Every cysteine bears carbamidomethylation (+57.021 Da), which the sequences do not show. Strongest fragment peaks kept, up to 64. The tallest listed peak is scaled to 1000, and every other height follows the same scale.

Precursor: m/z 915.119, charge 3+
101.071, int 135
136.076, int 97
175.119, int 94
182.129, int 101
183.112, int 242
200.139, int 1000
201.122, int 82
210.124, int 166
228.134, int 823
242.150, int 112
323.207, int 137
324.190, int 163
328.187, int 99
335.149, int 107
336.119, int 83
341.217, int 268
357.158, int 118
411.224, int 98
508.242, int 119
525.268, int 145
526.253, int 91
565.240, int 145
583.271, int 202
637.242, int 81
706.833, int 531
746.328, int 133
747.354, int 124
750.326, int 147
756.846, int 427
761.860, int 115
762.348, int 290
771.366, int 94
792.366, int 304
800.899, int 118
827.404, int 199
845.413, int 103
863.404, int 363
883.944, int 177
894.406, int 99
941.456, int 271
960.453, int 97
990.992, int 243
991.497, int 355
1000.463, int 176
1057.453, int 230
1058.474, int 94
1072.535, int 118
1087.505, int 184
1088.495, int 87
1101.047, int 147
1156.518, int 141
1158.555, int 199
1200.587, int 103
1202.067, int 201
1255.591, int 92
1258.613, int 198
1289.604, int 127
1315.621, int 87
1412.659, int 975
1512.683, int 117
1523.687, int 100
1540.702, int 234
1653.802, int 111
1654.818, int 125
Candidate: QVLSDGYVDIIQPDLSHAGGITECR
Confidence: confident
Alternative assignments: none in contention
Modifications: only the fixed ones | Elemental formula: C117H187N33O41S | Matched intensity: 81% | Bond coverage: 20 of 24
Peak labels:
101.071, int 135 [a1+]
136.076, int 97 [immonium Y]
175.119, int 94 [y1+]
182.129, int 101 [?]
183.112, int 242 [internal LS-H2O]
200.139, int 1000 [a2+]
201.122, int 82 [internal LS]
210.124, int 166 [b2-H2O+]
228.134, int 823 [b2+]
242.150, int 112 [internal IQ]
323.207, int 137 [b3-H2O+]
324.190, int 163 [b3-NH3+]
328.187, int 99 [internal VDI]
335.149, int 107 [y2+]
336.119, int 83 [internal DGY]
341.217, int 268 [b3+]
357.158, int 118 [?]
411.224, int 98 [b4-NH3+]
508.242, int 119 [?]
525.268, int 145 [b5-H2O+]
526.253, int 91 [b5-NH3+]
565.240, int 145 [y4+]
583.271, int 202 [b6-NH3+]
637.242, int 81 [?]
706.833, int 531 [y13++]
746.328, int 133 [b7-NH3+]
747.354, int 124 [?]
750.326, int 147 [?]
756.846, int 427 [?]
761.860, int 115 [y14-H2O++]
762.348, int 290 [y14-NH3++]
771.366, int 94 [?]
792.366, int 304 [y7+]
800.899, int 118 [?]
827.404, int 199 [y15++]
845.413, int 103 [b8-NH3+]
863.404, int 363 [y8+]
883.944, int 177 [y16++]
894.406, int 99 [?]
941.456, int 271 [y17++]
960.453, int 97 [?]
990.992, int 243 [y18++]
991.497, int 355 [y18++ 13C]
1000.463, int 176 [y9+]
1057.453, int 230 [?]
1058.474, int 94 [?]
1072.535, int 118 [y19++]
1087.505, int 184 [y10+]
1088.495, int 87 [?]
1101.047, int 147 [y20++]
1156.518, int 141 [?]
1158.555, int 199 [y21++]
1200.587, int 103 [y11+]
1202.067, int 201 [y22++]
1255.591, int 92 [?]
1258.613, int 198 [y23++]
1289.604, int 127 [?]
1315.621, int 87 [y12+]
1412.659, int 975 [y13+]
1512.683, int 117 [?]
1523.687, int 100 [y14-NH3+]
1540.702, int 234 [y14+]
1653.802, int 111 [y15+]
1654.818, int 125 [y15+ 13C]

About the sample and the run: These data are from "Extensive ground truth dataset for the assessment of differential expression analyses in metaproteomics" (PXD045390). Digestion of the proteins employed trypsin. Fragmentation was carried out by HCD, with Orbitrap Exploris 480 as the instrument.